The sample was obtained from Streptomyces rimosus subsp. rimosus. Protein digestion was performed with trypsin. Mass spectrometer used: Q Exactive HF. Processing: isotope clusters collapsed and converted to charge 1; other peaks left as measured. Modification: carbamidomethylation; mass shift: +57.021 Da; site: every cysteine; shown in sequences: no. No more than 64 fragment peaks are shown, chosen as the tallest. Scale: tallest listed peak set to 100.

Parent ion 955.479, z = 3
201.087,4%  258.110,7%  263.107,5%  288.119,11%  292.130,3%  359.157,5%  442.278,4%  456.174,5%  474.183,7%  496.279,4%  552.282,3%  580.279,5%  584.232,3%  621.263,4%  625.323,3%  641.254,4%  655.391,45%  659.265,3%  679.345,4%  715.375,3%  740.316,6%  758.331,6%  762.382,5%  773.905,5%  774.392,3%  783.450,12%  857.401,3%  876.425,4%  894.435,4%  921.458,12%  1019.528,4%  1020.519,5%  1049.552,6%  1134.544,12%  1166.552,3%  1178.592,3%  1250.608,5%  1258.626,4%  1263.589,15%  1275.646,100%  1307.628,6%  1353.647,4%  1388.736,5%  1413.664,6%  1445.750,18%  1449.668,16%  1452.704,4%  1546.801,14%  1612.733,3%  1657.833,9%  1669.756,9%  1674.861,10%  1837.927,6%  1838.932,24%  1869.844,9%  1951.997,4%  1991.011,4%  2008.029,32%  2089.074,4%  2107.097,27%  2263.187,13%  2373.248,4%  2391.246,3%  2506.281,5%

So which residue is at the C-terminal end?
Arginine [R].

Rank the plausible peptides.
TGEADQGVVGLYQTGLPEEHQPGLNVR
ID confidence: 99%
Other possibilities: none

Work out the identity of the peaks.
y(6)	655.391
y(7)	783.450
y(9)	1049.552
y(10)	1178.592
y(11)	1275.646
y(12)	1388.736
y(13)	1445.750
y(14)	1546.801
y(14)++	773.905
y(15)	1674.861
y(16)	1837.927
y(18)	2008.029
y(19)	2107.097
y(21)	2263.187
y(22)	2391.246
y(23)	2506.281
b(3)	288.119
b(4)	359.157
b(5)	474.183
b(7)	659.265
b(8)	758.331
b(9)	857.401
y(11)-NH3	1258.626
y(15)-NH3	1657.833
y(18)-NH3	1991.011
y(19)-H2O	2089.074
y(22)-H2O	2373.248
b(5)-H2O	456.174
b(6)-H2O	584.232
b(7)-H2O	641.254
b(8)-H2O	740.316
internal EA	201.087
internal GEA	258.110
internal YQ	292.130
internal PEEHQ	621.263

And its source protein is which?
Major membrane protein I (mmpI1, A0ABY3YTM6), residues 417 to 443.

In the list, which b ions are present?
b3, b4, b5, b7, b8 and b9.

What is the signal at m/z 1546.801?
The ion observed at m/z 1546.801 is y(14). It represents the last 14 residues (TGLPEEHQPGLNVR), charge 1+.